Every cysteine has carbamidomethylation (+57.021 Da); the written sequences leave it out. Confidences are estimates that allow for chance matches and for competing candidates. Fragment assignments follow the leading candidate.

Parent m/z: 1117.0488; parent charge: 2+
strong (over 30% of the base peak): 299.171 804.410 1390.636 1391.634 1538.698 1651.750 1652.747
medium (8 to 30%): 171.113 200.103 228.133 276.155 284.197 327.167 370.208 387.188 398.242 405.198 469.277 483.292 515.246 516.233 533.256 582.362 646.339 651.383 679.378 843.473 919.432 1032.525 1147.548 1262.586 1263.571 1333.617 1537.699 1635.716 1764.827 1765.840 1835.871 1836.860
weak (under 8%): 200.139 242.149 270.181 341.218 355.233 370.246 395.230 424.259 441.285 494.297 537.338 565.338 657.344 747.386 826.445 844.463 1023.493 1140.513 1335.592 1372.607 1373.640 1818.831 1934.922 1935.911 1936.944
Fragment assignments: y2 +EK (276.155), y3 +E (405.198), y4 +Q (533.256), y5 +I (646.339), y6 +T (747.386), y7 +G (804.410), y8 +D (919.432), y9 +L (1032.525), y10 +D (1147.548), y11 +D (1262.586), y12 +A (1333.617), y13 +G (1390.636), y14 +F (1537.699), y15 +N (1651.750), y16 +L (1764.827), y17 +A (1835.871), y18 +V (1934.922), b2 +VA (171.113), b3 +Q (299.171), b4 +V (398.242), b5 +A (469.277), b6 +L (582.362), b8 +NF (843.473), y3-H2O (387.188), y4-H2O (515.246), y4-NH3 (516.233), y17-NH3 (1818.831), y19-NH3 2+ (1023.493), b6-NH3 (565.338), b7-NH3 (679.378), b8-NH3 (826.445), a4 (370.246), a5 (441.285), int. AQ (200.103), int. QV-CO (200.139), int. QV (228.133), int. IQ (242.149), int. VAL (284.197), int. AQVA (370.208), y13 isotope (1391.634), y14 isotope (1538.698), y15 isotope (1652.747), y16 isotope (1765.840), y17 isotope (1836.860), y18 isotope (1935.911)
Possible peptides:
1. VAQVALNFGADDLDGTIQEEK (prob. 0.99)
PTMs: none
Calculated monoisotopic mass: 2232.0910 Da
Error: -3.6 ppm
Organism: Aquifex aeolicus
Order taken from the database: V1-A2, E20-K21

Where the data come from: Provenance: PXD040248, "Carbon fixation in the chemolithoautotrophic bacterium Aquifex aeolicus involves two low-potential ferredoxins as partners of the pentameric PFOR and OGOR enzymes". The sample material stems from Aquifex aeolicus. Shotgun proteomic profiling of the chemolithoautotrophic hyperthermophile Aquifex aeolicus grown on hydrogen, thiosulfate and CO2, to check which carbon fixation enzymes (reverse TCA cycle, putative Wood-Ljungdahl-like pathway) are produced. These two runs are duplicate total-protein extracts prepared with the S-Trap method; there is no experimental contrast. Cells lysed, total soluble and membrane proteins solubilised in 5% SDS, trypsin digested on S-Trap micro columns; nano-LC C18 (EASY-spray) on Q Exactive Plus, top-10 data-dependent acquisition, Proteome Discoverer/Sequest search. Sample details: strain: VF5; material: cells; medium: SME mineral medium with thiosulfate under H2/CO2; time: late exponential phase; extract: total protein extract (5% SDS), S-Trap digestion. Protein digestion was performed with trypsin. Peptide fragmentation: HCD.